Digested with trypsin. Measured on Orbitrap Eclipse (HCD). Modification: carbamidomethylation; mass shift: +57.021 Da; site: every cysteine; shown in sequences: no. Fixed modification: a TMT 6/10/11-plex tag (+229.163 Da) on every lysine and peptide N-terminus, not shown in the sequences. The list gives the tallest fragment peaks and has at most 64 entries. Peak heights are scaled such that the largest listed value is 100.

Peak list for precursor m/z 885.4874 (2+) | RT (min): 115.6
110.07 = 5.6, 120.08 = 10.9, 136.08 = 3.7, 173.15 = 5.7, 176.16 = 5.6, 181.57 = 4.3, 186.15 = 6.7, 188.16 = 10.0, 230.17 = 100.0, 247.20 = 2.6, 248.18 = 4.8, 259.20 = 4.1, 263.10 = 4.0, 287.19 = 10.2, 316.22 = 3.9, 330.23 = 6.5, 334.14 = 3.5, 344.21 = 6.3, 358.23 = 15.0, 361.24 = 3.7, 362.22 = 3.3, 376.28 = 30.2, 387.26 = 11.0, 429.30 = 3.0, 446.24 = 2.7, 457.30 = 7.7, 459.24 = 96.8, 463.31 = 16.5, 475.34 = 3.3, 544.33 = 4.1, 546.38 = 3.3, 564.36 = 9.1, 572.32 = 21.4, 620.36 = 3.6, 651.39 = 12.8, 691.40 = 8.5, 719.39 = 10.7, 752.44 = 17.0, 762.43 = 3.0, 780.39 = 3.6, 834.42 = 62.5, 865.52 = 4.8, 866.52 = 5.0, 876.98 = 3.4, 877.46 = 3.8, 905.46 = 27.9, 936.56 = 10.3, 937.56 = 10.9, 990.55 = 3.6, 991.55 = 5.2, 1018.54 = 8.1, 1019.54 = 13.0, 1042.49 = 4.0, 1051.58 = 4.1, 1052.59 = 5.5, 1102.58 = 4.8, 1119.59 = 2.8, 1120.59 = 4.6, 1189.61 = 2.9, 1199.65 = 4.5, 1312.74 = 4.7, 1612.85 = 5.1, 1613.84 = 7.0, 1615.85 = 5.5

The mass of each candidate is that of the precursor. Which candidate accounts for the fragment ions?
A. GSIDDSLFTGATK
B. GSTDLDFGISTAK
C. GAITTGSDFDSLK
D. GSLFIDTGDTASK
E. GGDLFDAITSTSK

The answer is GGDLFDAITSTSK, option E. Tally of matched b and y ions: 2 for A, 2 for B, 3 for C, 3 for D and 17 for E.

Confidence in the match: near certain
Ion assignments:
mz,ion
120.08,imm(F)
230.17,tag ion
259.20,a1
263.10,internal-FD
287.19,b1
316.22,a2
334.14,internal-FDA
344.21,b2
376.28,y1
459.24,b3
463.31,y2
544.33,a4
564.36,y3
572.32,b4
651.39,y4
691.40,a5
719.39,b5
752.44,y5
834.42,b6
865.52,y6
866.52,y6 isotope
877.46,a7
905.46,b7
936.56,y7
937.56,y7 isotope
990.55,a8
1018.54,b8
1051.58,y8
1119.59,b9